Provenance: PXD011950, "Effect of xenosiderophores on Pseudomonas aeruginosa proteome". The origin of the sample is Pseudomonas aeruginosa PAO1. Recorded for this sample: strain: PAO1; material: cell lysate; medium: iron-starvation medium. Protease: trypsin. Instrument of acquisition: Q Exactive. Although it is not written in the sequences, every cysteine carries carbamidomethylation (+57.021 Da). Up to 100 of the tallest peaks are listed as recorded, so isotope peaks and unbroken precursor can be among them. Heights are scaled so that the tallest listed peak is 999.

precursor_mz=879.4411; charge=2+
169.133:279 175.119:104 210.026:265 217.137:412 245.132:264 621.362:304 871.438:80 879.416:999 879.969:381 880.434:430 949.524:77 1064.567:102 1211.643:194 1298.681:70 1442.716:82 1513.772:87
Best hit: LMASGSFDTLNPYTLK, 90%
Formula: C79H124N18O25S; Theoretical neutral mass: 1756.8706 Da; Precursor error: -1.7 ppm; Share of listed intensity explained: 39%; Bond coverage: 7 of 15; Taxon: Pseudomonas aeruginosa; Precursor neutral mass: 1756.868 Da; Order taken from the database: L1-M2, S4-G5, T9-N11, P12-K16
Annotated peaks:
217.14  a2
245.13  b2
621.36  y5
949.52  y8
1064.57  y9
1211.64  y10
1298.68  y11
1442.72  y13
1513.77  y14